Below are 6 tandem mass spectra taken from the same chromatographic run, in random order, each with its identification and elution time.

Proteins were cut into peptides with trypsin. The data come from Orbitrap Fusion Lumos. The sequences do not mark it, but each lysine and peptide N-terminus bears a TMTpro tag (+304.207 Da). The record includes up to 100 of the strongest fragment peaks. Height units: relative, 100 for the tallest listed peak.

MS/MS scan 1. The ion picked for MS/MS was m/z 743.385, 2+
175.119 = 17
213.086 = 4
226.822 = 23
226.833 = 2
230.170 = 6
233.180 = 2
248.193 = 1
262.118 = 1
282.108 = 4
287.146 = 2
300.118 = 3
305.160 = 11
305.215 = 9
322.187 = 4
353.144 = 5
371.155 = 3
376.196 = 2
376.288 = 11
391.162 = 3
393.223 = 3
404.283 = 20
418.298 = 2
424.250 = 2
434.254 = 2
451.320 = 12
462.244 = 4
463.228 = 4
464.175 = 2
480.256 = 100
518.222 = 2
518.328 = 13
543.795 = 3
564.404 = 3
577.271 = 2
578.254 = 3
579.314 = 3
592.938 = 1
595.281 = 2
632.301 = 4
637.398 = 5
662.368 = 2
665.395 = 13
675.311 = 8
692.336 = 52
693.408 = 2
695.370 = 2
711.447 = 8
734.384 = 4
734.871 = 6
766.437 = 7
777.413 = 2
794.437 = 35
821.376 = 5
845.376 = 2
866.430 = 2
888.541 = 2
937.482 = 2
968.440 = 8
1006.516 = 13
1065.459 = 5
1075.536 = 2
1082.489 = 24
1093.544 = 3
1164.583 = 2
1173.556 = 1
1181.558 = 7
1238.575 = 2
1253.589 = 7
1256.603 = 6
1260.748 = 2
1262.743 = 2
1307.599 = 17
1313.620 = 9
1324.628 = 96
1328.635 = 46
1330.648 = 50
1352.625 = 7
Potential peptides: {"VNFEPDSAFR": "almost certain, 99%"}
Annotated peaks:
* 175.119 = y1
* 322.187 = y2
* 393.223 = y3
* 480.256 = y4
* 595.281 = y5
* 692.336 = y6
* 821.376 = y7
* 968.440 = y8
* 1082.489 = y9
* 404.283 = b1
* 518.328 = b2
* 665.395 = b3
* 794.437 = b4
* 1006.516 = b6
* 1093.544 = b7
* 1164.583 = b8
* 305.160 = y2-NH3
* 376.196 = y3-NH3
* 462.244 = y4-H2O
* 463.228 = y4-NH3
* 577.271 = y5-H2O
* 578.254 = y5-NH3
* 675.311 = y6-NH3
* 1065.459 = y9-NH3
* 777.413 = b4-NH3
* 1075.536 = b7-H2O
* 376.288 = a1
* 637.398 = a3
* 766.437 = a4
* 734.384 = precursor-H2O++
* 734.871 = precursor-NH3++
* 213.086 = int PD
* 262.118 = int NF
* 282.108 = int PDS-H2O
* 300.118 = int PDS
* 371.155 = int PDSA
* 391.162 = int NFE
* 518.222 = int PDSAF
* 305.215 = cleaved tag
Eluted at 66.2 min

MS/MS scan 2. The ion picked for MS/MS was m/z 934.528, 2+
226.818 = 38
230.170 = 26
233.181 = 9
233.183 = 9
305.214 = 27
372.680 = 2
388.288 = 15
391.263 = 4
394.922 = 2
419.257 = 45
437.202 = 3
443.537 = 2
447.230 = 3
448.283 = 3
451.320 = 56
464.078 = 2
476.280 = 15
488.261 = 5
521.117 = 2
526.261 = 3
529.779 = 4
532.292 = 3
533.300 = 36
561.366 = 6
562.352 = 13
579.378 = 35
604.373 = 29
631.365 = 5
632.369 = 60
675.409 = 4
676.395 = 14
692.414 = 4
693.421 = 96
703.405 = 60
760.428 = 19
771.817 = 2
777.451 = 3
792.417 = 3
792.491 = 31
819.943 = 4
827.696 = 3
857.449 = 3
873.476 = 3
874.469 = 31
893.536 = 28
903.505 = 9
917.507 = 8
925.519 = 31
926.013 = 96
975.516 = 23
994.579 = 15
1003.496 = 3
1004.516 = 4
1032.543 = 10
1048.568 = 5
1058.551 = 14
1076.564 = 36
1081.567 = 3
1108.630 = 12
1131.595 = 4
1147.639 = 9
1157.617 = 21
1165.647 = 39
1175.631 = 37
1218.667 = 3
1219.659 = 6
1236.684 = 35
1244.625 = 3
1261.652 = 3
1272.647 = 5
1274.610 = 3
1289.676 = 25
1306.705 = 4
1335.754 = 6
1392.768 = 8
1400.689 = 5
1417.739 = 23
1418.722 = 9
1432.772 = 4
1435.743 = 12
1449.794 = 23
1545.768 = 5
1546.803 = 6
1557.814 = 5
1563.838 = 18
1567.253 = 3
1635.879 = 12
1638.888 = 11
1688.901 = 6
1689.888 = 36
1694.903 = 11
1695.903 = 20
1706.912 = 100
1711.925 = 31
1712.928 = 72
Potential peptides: {"NGGVAGNTTVNQK": "almost certain, 99%"}
Annotated peaks:
* 451.320 = y1
* 579.378 = y2
* 693.421 = y3
* 792.491 = y4
* 893.536 = y5
* 994.579 = y6
* 1108.630 = y7
* 1165.647 = y8
* 1236.684 = y9
* 1335.754 = y10
* 1392.768 = y11
* 1449.794 = y12
* 419.257 = b1
* 476.280 = b2
* 533.300 = b3
* 632.369 = b4
* 703.405 = b5
* 760.428 = b6
* 874.469 = b7
* 975.516 = b8
* 1076.564 = b9
* 1175.631 = b10
* 1289.676 = b11
* 1417.739 = b12
* 561.366 = y2-H2O
* 562.352 = y2-NH3
* 675.409 = y3-H2O
* 676.395 = y3-NH3
* 1147.639 = y8-H2O
* 1218.667 = y9-H2O
* 1219.659 = y9-NH3
* 1432.772 = y12-NH3
* 857.449 = b7-NH3
* 1058.551 = b9-H2O
* 1157.617 = b10-H2O
* 1272.647 = b11-NH3
* 391.263 = a1
* 448.283 = a2
* 604.373 = a4
* 1048.568 = a9
* 925.519 = precursor-H2O++
* 926.013 = precursor-NH3++
* 305.214 = cleaved tag
Eluted at 39.1 min

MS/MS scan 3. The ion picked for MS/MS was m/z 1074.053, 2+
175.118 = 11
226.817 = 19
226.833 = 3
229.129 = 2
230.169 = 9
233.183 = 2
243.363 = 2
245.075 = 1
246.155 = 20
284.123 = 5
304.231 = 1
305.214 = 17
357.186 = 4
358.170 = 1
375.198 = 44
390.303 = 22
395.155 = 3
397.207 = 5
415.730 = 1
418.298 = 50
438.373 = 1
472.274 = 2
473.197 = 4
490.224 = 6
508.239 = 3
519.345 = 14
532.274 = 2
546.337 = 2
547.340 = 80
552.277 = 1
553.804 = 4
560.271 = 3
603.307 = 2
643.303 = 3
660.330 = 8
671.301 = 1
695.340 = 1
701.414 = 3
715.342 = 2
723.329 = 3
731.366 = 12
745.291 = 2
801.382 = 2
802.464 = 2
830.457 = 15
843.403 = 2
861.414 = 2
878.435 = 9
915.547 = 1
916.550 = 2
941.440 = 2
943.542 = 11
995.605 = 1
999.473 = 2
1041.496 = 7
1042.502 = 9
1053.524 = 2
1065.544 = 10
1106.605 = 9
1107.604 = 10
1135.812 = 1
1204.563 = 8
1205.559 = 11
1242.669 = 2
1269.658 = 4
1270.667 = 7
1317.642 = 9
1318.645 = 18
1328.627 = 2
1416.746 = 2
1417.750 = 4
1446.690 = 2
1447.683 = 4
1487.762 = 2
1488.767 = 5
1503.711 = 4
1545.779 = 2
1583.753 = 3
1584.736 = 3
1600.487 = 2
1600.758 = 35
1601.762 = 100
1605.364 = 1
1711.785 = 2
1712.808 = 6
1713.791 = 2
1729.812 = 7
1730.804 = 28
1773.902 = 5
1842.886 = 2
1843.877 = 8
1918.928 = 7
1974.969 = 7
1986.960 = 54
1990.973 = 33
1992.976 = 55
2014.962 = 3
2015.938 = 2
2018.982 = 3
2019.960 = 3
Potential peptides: {"LEPGELYYFAGIDEAR": "almost certain, 99%"}
Annotated peaks:
* 175.118 = y1
* 246.155 = y2
* 375.198 = y3
* 490.224 = y4
* 603.307 = y5
* 660.330 = y6
* 731.366 = y7
* 878.435 = y8
* 1041.496 = y9
* 1204.563 = y10
* 1317.642 = y11
* 1446.690 = y12
* 1503.711 = y13
* 1600.758 = y14
* 1729.812 = y15
* 418.298 = b1
* 547.340 = b2
* 701.414 = b4
* 830.457 = b5
* 943.542 = b6
* 1106.605 = b7
* 1269.658 = b8
* 1416.746 = b9
* 1487.762 = b10
* 229.129 = y2-NH3
* 357.186 = y3-H2O
* 358.170 = y3-NH3
* 473.197 = y4-NH3
* 643.303 = y6-NH3
* 861.414 = y8-NH3
* 1711.785 = y15-H2O
* 390.303 = a1
* 519.345 = a2
* 802.464 = a5
* 915.547 = a6
* 1065.544 = precursor-NH3++
* 245.075 = int DE
* 284.123 = int EPG
* 397.207 = int PGEL
* 560.271 = int PGELY
* 723.329 = int PGELYY
* 305.214 = cleaved tag
* 1042.502 = y9 13C
* 1107.604 = b7 13C
* 1205.559 = y10 13C
* 1447.683 = y12 13C
Eluted at 86.4 min

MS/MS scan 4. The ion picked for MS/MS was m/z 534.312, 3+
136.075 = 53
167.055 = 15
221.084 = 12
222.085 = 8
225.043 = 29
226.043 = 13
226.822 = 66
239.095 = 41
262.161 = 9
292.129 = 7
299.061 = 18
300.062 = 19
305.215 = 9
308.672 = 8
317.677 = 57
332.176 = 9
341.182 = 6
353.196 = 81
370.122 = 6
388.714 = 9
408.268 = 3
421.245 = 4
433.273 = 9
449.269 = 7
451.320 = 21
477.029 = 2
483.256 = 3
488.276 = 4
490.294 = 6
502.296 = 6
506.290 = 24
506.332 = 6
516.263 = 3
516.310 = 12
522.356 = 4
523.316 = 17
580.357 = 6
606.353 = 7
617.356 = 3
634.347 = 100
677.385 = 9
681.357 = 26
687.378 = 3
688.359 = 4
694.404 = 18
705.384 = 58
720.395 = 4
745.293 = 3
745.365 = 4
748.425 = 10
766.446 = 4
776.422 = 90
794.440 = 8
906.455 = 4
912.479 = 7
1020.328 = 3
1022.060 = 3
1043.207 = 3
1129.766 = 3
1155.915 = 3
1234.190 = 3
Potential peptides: {"QTM(ox)LINEK": "almost certain, 99%"}
Annotated peaks:
* 451.320 = y1
* 580.357 = y2
* 694.404 = y3
* 433.273 = b1
* 681.357 = b3
* 794.440 = b4
* 677.385 = y3-NH3
* 516.310 = b2-H2O
* 617.356 = b3-CH4SO
* 766.446 = a4
* 305.215 = cleaved tag
Eluted at 51.4 min

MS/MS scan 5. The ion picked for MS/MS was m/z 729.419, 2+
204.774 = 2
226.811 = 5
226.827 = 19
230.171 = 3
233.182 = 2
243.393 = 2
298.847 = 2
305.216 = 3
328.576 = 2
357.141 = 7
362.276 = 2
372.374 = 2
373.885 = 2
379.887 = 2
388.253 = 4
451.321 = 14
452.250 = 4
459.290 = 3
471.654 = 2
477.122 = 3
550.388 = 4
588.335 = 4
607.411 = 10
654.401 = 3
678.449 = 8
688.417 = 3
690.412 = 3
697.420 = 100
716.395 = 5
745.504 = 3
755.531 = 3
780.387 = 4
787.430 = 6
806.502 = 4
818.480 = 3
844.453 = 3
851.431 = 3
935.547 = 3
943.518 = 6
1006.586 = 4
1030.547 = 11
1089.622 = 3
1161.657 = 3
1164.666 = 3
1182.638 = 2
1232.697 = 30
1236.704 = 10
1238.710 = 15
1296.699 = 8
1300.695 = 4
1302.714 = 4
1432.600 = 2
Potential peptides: {"M(ox)AEQAGVK": "almost certain, 99%"}
Annotated peaks:
* 451.321 = y1
* 550.388 = y2
* 607.411 = y3
* 678.449 = y4
* 806.502 = y5
* 935.547 = y6
* 1006.586 = y7
* 452.250 = b1
* 780.387 = b4
* 851.431 = b5
* 459.290 = b2-CH4SO
* 588.335 = b3-CH4SO
* 716.395 = b4-CH4SO
* 787.430 = b5-CH4SO
* 844.453 = b6-CH4SO
* 943.518 = b7-CH4SO
* 697.420 = precursor-CH4SO++
* 305.216 = cleaved tag
Eluted at 37.1 min

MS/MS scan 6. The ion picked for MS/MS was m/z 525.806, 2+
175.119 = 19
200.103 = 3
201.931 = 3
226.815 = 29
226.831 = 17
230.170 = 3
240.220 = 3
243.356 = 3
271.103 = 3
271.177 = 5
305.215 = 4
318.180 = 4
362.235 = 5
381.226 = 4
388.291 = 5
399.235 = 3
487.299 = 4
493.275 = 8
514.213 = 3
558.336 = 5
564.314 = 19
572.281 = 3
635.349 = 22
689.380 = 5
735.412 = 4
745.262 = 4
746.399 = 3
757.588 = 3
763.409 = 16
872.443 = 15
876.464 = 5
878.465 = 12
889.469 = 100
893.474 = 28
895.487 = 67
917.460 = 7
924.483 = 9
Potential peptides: {"GMAAQIR": "almost certain, 99%"}
Annotated peaks:
* 175.119 = y1
* 487.299 = y4
* 558.336 = y5
* 689.380 = y6
* 362.235 = b1
* 493.275 = b2
* 564.314 = b3
* 635.349 = b4
* 763.409 = b5
* 271.177 = y2-NH3
* 399.235 = y3-NH3
* 735.412 = a5
* 305.215 = cleaved tag
Eluted at 41.3 min